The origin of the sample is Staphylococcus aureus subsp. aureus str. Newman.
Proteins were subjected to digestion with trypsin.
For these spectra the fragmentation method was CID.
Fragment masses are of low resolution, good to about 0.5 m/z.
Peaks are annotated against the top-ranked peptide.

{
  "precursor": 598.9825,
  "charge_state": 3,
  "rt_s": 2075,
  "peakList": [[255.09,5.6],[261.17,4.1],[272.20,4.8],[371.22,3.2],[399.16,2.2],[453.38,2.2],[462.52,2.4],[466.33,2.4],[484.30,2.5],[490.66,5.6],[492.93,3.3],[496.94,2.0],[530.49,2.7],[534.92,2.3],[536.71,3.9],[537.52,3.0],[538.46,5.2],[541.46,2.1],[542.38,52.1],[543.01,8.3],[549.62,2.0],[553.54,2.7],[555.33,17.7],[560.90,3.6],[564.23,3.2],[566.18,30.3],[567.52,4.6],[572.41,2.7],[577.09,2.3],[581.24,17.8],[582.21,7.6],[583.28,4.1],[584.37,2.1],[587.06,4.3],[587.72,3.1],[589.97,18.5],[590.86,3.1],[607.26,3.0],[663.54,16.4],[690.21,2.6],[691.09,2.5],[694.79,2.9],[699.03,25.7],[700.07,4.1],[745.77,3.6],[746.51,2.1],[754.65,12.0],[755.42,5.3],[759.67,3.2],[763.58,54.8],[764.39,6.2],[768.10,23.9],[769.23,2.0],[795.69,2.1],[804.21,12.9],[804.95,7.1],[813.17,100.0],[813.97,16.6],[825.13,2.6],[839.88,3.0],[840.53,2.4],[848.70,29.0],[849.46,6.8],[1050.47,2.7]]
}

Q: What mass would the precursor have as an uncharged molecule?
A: It comes to 1793.926 Da, via (m/z − 1.00728) × 3.

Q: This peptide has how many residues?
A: The peptide is 16 residues long.

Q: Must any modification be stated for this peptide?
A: Modifications to report: none.

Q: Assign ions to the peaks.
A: 813.17 is y14^2+, 763.58 is y13^2+, 542.38 is y14^3+, 566.18 is y15^3+, 848.70 is y15^2+, 699.03 is y12^2+, 768.10 is b14^2+, 589.97 is b11^2+, 581.24 is b11-17^2+ or b11-18^2+, 555.33 is a6, 663.54 is y11^2+, 804.21 is y14-18^2+ or y14-17^2+, 754.65 is y13-18^2+, 538.46 is y9^2+, 261.17 is y2, 1050.47 is b10, 399.16 is b4

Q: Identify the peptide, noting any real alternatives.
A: VAVEALHENSQKVENK, 0.99

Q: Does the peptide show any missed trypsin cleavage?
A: The peptide has 1, after K12.

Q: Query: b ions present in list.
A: b4, b10, b11 and b14.